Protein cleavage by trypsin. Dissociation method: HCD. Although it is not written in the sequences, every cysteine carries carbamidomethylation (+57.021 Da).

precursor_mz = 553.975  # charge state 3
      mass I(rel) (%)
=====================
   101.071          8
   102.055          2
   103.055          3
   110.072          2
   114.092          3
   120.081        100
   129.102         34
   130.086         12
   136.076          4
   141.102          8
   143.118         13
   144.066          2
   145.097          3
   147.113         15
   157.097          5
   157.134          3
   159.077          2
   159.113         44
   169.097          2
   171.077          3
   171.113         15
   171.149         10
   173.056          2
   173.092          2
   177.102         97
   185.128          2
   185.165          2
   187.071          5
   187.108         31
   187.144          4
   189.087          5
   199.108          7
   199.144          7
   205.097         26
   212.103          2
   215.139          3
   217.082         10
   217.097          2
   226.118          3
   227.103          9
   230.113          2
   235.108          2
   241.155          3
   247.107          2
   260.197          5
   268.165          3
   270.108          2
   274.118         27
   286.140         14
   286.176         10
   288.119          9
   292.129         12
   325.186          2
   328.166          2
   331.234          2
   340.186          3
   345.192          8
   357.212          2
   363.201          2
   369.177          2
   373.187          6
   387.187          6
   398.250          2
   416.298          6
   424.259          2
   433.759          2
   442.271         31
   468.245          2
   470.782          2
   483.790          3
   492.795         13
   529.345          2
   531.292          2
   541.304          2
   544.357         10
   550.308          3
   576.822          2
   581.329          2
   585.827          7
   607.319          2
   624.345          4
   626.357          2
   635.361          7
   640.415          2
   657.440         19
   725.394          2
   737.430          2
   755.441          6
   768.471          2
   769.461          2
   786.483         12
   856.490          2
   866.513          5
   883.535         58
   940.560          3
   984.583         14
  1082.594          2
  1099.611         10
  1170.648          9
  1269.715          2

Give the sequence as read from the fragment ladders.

Precursor m/z = 553.975, charge = 3+, neutral mass = 1658.903 Da.

y series read C-terminus first; origin at water plus a proton (19.018):
y1 147.113: +128.095 = K
y2 260.197: +113.084 = L/I
y3 416.298: +156.101 = R
y4 544.357: +128.059 = Q
y5 657.440: +113.083 = L/I
y6 786.483: +129.043 = E
y7 883.535: +97.052 = P
y8 984.583: +101.048 = T
y9 1099.611: +115.028 = D
y10 1170.648: +71.037 = A
y11 1269.715: +99.067 = V
The whole peptide (MH+) lies 390.20 above the last y ion, matching a stretch of undetermined residues

With a proton (1.007) as the starting point, the b ladder from the N-terminus reads:
b2 205.097: +204.090 = tentatively F + G, order unknown
b3 292.129: +87.032 = S

Given the precursor mass, the b ion at 292.129 and the y ion at 1269.715 break bonds that are 99.07 apart: V

Together the steps give [gap 204.090]SVVADTPELQRLK, with each open stretch written as its mass. Mass does not tell L from I, so L stands for either.

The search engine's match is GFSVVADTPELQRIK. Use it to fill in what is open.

GF accounts for the 204.090 gap (calc. 204.090).
The peptide's calculated mass is 1658.899 Da.

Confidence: confident, 99%
Peaks accounted for: 147.11 y1 +K, 260.20 y2 +I, 416.30 y3 +R, 544.36 y4 +Q, 657.44 y5 +L, 786.48 y6 +E, 883.54 y7 +P, 442.27 y7^2+, 984.58 y8 +T, 492.80 y8^2+, 1099.61 y9 +D, 550.31 y9^2+, 1170.65 y10 +A, 585.83 y10^2+, 1269.72 y11 +V, 635.36 y11^2+, 205.10 b2 +GF, 292.13 b3 +S, 129.10 y1-H2O, 130.09 y1-NH3, 640.42 y5-NH3, 768.47 y6-H2O, 769.46 y6-NH3, 866.51 y7-NH3, 433.76 y7-NH3^2+, 483.79 y8-H2O^2+, 541.30 y9-H2O^2+, 576.82 y10-H2O^2+, 626.36 y11-H2O^2+, 274.12 b3-H2O, 373.19 b4-H2O, 177.10 a2, 143.12 int VA-CO, 159.08 int AD-CO, 159.11 int SV-CO, 169.10 int SV-H2O, 171.11 int VA, 171.15 int VV-CO, 187.07 int AD, 187.11 int SV, 189.09 int DT-CO, 199.11 int TP, 199.14 int VV, 217.08 int DT, 217.10 int FS-H2O, 227.10 int PE, 235.11 int FS, 268.17 int SVV-H2O, 270.11 int ADT-H2O, 286.14 int VAD, 286.18 int SVV, 288.12 int ADT, 340.19 int PEL, 357.21 int SVVA, 387.19 int VADT, 398.25 int LQR, 468.25 int PELQ, 624.35 int PELQR, 737.43 int PELQRI, 101.07 imm. Q, 102.06 imm. E, 120.08 imm. F